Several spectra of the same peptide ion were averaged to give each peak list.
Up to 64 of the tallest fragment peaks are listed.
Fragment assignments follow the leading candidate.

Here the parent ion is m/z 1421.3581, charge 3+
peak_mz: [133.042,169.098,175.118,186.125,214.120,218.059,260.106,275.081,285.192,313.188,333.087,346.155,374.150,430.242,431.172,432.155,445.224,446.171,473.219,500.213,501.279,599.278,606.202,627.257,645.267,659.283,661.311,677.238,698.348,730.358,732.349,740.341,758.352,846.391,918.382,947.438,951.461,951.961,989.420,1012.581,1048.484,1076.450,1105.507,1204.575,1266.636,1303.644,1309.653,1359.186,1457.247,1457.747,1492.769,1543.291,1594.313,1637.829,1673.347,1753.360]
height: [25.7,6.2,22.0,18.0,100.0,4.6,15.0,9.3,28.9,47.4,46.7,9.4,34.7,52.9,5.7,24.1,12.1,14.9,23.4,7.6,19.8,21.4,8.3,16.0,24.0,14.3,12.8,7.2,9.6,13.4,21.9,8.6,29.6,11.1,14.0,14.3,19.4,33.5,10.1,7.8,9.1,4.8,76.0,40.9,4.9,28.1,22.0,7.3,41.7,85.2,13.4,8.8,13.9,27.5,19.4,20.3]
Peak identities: 133.042 Imm-C(cam); 169.098 int AP; 175.118 y1; 186.125 a3; 214.120 b3; 218.059 int C(cam)G; 260.106 int VC(cam); 285.192 a4; 313.188 b4; 333.087 int C(cam)GD; 430.242 y4; 432.155 int VC(cam)GD; 445.224 a5; 446.171 int C(cam)GDL; 473.219 b5; 500.213 int PSNSN; 501.279 y5; 599.278 int PSNSNV; 627.257 b7-H2O; 645.267 b7; 661.311 y6; 730.358 a8; 732.349 y7; 740.341 b8-H2O; 758.352 b8; 846.391 y8; 918.382 b9; 947.438 y9; 951.461 y19^2+; 951.961 y19^2+ iso1; 989.420 b10; 1048.484 y10; 1076.450 b11; 1105.507 y11; 1204.575 y12; 1303.644 y13; 1309.653 y26^2+; 1359.186 y27^2+; 1457.247 y29^2+; 1457.747 y29^2+ iso1; 1492.769 y30^2+; 1543.291 y31^2+
Best match: GGVVC(cam)GDLC(cam)ASTTAPVVSTRVSSVPSNSNVVVGTTNAC(cam)APSAR, probability 0.99
Matched intensity: 85%
Source protein: Keratin, type II cuticular Hb6 (KRT86, O43790)
Residues the ladder does not order: G1-V3, G6-D7, P15-V16, S18-V24, P25-V30, P40-A42

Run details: Species: Homo sapiens. Fragmentation technique: HCD.